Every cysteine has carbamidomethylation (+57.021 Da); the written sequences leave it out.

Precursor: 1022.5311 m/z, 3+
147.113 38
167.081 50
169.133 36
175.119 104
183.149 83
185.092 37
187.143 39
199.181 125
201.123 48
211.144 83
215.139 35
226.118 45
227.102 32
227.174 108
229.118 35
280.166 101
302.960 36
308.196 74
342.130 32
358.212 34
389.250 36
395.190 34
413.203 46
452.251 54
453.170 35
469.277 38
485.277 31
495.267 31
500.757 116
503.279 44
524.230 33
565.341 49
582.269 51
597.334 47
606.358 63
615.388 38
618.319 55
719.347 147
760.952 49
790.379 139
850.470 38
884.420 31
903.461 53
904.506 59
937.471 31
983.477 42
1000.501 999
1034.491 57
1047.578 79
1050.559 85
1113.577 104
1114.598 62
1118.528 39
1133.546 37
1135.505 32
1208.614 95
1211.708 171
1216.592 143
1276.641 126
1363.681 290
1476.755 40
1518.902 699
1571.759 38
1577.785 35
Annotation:
y1+: 175.119
PI-CO internal: 183.149
TI-CO internal: 187.143
a2+: 199.181
VT internal: 201.123
PI internal: 211.144
TI internal: 215.139
y3++: 226.118
EP internal: 227.102
b2+: 227.174
PED internal: 342.130
PIF internal: 358.212
PIFH internal: 495.267
y8++: 500.757
y4+: 582.269
y6+: 790.379
b7+: 850.470
y7+: 903.461
y8-NH3+: 983.477
y8+: 1000.501
y9+: 1113.577
y10+: 1276.641
y11+: 1363.681
y12+: 1476.755
y13+: 1577.785
Top candidate: LLEPIFHPTPEDVTISYLPLAHMFER
Confidence in the match: very strong, 99%
Modifications: none
Calculated mass: 3064.5732 Da
Precursor mass error: -0.6 ppm
Matched intensity: 50%
Cleavages seen: 13 of 25
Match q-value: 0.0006
Taxon: Cricetulus griseus
Precursor neutral mass: 3064.571 Da

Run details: Taxonomy: Cricetulus griseus. Experimental condition: strain: CHO cells; material: cells; extract: membrane fraction. enzyme=trypsin. For these measurements the instrument was Q Exactive HF. Where isotope peaks gave a fragment's charge, it was converted to its singly charged m/z.